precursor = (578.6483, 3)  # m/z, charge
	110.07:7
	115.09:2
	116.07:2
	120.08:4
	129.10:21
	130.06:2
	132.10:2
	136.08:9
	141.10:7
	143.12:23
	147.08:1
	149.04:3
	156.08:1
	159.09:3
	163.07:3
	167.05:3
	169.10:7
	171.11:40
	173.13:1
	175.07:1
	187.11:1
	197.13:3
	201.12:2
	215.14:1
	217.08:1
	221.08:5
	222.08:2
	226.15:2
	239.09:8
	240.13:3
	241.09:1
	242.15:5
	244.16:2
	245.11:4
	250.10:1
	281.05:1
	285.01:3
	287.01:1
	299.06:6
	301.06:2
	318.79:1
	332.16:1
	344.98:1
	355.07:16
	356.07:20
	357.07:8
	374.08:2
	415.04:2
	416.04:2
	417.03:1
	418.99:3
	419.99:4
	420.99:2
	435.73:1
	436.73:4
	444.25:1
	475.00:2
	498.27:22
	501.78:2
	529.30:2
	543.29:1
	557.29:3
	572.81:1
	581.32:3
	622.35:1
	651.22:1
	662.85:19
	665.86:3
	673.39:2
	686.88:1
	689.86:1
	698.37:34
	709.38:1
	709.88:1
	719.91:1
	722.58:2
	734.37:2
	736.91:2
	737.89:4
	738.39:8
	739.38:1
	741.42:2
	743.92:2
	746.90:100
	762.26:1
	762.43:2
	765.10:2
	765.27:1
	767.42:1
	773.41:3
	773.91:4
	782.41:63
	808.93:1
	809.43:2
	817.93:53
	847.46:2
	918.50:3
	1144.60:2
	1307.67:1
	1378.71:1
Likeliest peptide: VAAPAYSRALSRQLSSG
Estimated confidence: secure, 99%
Molecular formula: C74H124N24O24
Calculated mass: 1732.9220 Da
Error: +0.6 ppm
Explained intensity: 69%
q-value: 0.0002
Protein match: Heat shock protein beta-1 (HSPB1, P04792)
Residues: 68-84
Species: Homo sapiens
Stretches of unproven order: S7-R8, S11-R12, Q13-L14, S16-G17
Annotated peaks:
136.08	Y immonium
141.10	internal AP-CO
143.12	a2
147.08	internal SS-CO
163.07	y2
169.10	internal AP
171.11	b2
173.13	internal LS-CO
175.07	internal SS
201.12	internal LS
240.13	internal AAP
242.15	b3
250.10	y3
332.16	internal PAY
435.73	b9-NH3^2
498.27	y14^3
581.32	y11^2
622.35	b12^2
662.85	y12^2
689.86	y13-NH3^2
698.37	y13^2
734.37	y7
737.89	y14-H2O^2
738.39	y14-NH3^2
746.90	y14^2
773.41	y15-H2O^2
773.91	y15-NH3^2
782.41	y15^2
808.93	y16-H2O^2
809.43	y16-H2O^2 isotope
817.93	y16^2
847.46	y8
918.50	y9
1144.60	y11-NH3
1307.67	y12-NH3
1378.71	y13-NH3

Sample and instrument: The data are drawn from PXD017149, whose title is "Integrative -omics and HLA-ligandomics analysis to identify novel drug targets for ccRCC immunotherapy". The specimen is from Homo sapiens. The sample: material: tumor tissue; clinical group: clear cell renal cell carcinoma; extract: HLA class II peptides (Tü39 and L243 immunoprecipitation). The peptides were measured without protease digestion. These are HCD spectra acquired on LTQ Orbitrap.